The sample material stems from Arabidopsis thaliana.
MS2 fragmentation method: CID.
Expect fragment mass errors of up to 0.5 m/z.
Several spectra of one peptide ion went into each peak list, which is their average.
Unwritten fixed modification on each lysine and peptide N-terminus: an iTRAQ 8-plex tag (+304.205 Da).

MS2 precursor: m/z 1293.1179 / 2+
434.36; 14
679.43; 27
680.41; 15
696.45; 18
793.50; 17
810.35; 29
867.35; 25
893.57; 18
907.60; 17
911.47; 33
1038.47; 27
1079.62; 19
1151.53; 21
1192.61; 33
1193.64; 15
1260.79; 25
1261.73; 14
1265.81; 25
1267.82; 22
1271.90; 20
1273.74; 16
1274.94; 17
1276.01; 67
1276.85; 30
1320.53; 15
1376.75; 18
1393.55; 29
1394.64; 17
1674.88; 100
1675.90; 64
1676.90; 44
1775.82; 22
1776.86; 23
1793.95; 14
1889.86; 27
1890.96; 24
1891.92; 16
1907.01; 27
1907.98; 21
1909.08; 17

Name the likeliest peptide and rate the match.
EMMNTPAIQNLMNNPEFMR (0.99)

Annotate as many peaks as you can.
y5 (679.43) | y7 (907.60) | y8 (1038.47) | y9 (1151.53) | y10 (1265.81) | y11 (1393.55) | y14 (1674.88) | b1 (434.36) | b3 (696.45) | b4 (810.35) | b5 (911.47) | b7 (1079.62) | b8 (1192.61) | b9 (1320.53) | b14 (1907.01) | y11-NH3 (1376.75) | b5-H2O (893.57) | y6 or b4-NH3 (793.50) | y15 or b13-NH3 (1775.82) | y16 or b14-NH3 (1889.86) | y5+i (680.41) | b8+i (1193.64) | y11+i (1394.64) | y14+i (1675.90) | b14+i (1907.98)

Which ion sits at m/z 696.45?
The peak at m/z 696.45 belongs to b3, i.e. the first 3 residues (EMM), charge 1+.

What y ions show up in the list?
y5, y7, y8, y9, y10, y11 and y14.

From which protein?
Ubiquitin domain-containing protein DSK2a (DSK2A, Q9SII9), residues 168 to 186.